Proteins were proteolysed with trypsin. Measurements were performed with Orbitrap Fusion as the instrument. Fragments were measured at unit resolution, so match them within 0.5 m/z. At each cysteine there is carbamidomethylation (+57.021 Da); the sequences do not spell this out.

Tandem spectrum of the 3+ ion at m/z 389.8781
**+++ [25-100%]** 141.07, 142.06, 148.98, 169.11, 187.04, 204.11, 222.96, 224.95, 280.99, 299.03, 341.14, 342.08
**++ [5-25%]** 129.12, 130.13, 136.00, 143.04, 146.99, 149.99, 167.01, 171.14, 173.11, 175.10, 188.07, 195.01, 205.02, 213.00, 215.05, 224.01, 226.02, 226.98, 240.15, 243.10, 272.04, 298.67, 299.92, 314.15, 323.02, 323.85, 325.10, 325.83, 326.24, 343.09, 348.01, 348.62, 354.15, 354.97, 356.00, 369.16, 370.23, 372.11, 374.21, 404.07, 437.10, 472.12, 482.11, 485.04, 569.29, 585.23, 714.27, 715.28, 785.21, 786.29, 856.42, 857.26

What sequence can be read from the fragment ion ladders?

Precursor m/z = 389.8781, charge = 3+, neutral mass = 1166.612 Da.

The y series is read from the C-terminus and starts from water plus a proton (19.018):
y1 146.99: +127.97 = K/Q
y2 204.11: +57.12 = G
y3 341.14: +137.03 = H
y4 472.12: +130.98 = M
y5 585.23: +113.11 = L/I
y6 714.27: +129.04 = E
y7 785.21: +70.94 = A
y8 856.42: +71.21 = A
The last y ion falls 311.20 short of MH+, which corresponds to a gap, left open

These steps get as far as [311.20 Da]AAELMHG(K/Q), leaving the gaps open. Any L could be I.

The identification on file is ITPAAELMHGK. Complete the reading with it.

The gap of 311.20 is ITP, calculated 311.185.
Its calculated mass is 1166.612 Da, and the precursor gives 1166.612.

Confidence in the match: confident, 99%
Marked peaks: 146.99 -> y1, 187.04 -> a2, 204.11 -> y2, 215.05 -> b2, 341.14 -> y3, 348.62 -> b7^2 or y6-18^2, 472.12 -> y4, 585.23 -> y5, 714.27 -> y6, 785.21 -> y7, 856.42 -> y8